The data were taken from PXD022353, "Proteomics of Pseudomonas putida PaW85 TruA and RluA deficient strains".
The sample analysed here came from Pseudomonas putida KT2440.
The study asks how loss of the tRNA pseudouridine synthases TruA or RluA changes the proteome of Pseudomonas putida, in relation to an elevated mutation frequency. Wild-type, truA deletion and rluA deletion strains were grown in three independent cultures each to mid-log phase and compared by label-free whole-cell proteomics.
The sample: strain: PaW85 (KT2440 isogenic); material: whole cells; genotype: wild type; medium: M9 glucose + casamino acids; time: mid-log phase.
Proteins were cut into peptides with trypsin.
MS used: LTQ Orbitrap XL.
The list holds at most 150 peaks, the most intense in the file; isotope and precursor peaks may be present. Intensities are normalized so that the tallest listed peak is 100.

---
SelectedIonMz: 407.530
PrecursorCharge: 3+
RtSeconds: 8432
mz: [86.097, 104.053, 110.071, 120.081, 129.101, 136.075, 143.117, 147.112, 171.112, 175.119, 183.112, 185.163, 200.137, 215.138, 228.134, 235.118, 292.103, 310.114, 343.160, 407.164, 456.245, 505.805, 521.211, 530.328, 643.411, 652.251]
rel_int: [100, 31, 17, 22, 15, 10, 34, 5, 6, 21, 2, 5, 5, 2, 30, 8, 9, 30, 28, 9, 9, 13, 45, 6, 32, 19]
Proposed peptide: NLDLIMGC(+57.02)ER - secure, 99%
PTMs: carbamidomethylation on C8
Monoisotopic mass: 1219.5689 Da
Share of listed intensity explained: 56%
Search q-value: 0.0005
Protein match: Septum site-determining protein MinD (minD, Q88M42)
Location: 45-54
Observed mass: 1219.568 Da
Order not fixed by the main ion series: N1-L2, G7-E9
Ions assigned: [(86.097, "imm. L/I"), (104.053, "imm. M"), (175.119, "y1"), (200.137, "a2"), (228.134, "b2"), (343.160, "b3"), (456.245, "b4"), (521.211, "y4"), (652.251, "y5")]